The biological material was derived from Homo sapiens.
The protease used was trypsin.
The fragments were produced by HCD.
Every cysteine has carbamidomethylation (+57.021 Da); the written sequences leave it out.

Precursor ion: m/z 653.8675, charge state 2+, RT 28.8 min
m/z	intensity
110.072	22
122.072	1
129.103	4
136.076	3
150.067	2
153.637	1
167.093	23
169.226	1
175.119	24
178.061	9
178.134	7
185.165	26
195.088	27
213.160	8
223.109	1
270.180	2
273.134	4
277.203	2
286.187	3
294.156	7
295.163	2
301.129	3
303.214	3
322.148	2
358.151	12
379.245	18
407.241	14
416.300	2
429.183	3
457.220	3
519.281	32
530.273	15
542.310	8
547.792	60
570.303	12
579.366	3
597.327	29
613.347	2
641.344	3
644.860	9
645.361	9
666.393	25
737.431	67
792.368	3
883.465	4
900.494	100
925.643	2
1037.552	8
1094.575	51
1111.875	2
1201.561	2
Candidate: IVGHYASYIKR - 99%
Mods: none
Formula: C61H95N17O15
Theoretical neutral mass: 1305.7194 Da
Intensity explained: 92%
Bonds covered: 10 of 10
From protein: DENN domain-containing protein 2D (DENND2D, Q9H6A0)
Organism: Homo sapiens
Observed mass: 1305.720 Da
Ions assigned:
110.07: immonium H
136.08: immonium Y
167.09: internal-GH-CO
175.12: y1
185.17: a2
195.09: internal-GH
213.16: b2
270.18: b3
273.13: internal-HY-CO
286.19: y2-NH3
294.16: internal-VGH
301.13: internal-HY
303.21: y2
358.15: internal-GHY
379.25: a4
407.24: b4
416.30: y3
457.22: internal-VGHY
519.28: y8++
542.31: a5
547.79: y9++
570.30: b5
579.37: y4
597.33: y10++
613.35: a6
641.34: b6
644.86: p-H2O++
645.36: p-NH3++
666.39: y5
737.43: y6
883.47: y7-NH3
900.49: y7
1037.55: y8
1094.58: y9